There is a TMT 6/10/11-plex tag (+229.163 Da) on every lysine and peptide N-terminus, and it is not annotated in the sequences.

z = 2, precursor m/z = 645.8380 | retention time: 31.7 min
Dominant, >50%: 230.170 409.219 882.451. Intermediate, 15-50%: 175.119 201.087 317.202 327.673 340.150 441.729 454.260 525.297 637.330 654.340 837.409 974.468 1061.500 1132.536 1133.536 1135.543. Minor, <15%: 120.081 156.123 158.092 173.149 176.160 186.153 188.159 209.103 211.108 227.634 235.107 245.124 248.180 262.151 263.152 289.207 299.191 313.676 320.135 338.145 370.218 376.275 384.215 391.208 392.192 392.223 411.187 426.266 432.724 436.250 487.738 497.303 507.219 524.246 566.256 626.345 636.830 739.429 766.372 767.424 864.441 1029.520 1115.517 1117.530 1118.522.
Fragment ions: [(175.12, "y1"), (262.15, "y2"), (409.22, "y3"), (524.25, "y4"), (637.33, "y5"), (766.37, "y6"), (837.41, "y7"), (974.47, "y8"), (487.74, "y8(2+)"), (317.20, "b1"), (454.26, "b2"), (525.30, "b3"), (654.34, "b4"), (327.67, "b4(2+)"), (767.42, "b5"), (384.22, "b5(2+)"), (882.45, "b6"), (441.73, "b6(2+)"), (1029.52, "b7"), (158.09, "y1-NH3"), (245.12, "y2-NH3"), (391.21, "y3-H2O"), (392.19, "y3-NH3"), (507.22, "y4-NH3"), (436.25, "b2-H2O"), (864.44, "b6-H2O"), (432.72, "b6-H2O(2+)"), (289.21, "a1"), (426.27, "a2"), (497.30, "a3"), (626.35, "a4"), (739.43, "a5"), (636.83, "parent-H2O(2+)"), (201.09, "internal AE"), (209.10, "internal HA"), (235.11, "internal FS"), (320.14, "internal HAE-H2O"), (338.15, "internal HAE"), (120.08, "F immonium"), (230.17, "whole tag")]
Call: SHAEIDFSR, firm
Elemental formula: C53[13C]4H88N15[15N]O18
Theoretical neutral mass: 1289.6567 Da
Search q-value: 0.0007

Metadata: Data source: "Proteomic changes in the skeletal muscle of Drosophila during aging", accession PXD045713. The sample originates from Drosophila melanogaster. Sample details: run type: fraction series; strain: w1118; material: thorax (skeletal muscle), male; mixed conditions: age 1 week and 8 weeks; fraction: 7. Digestion: trypsin. Mass spectrometer: Orbitrap Fusion. Fragmentation method: HCD.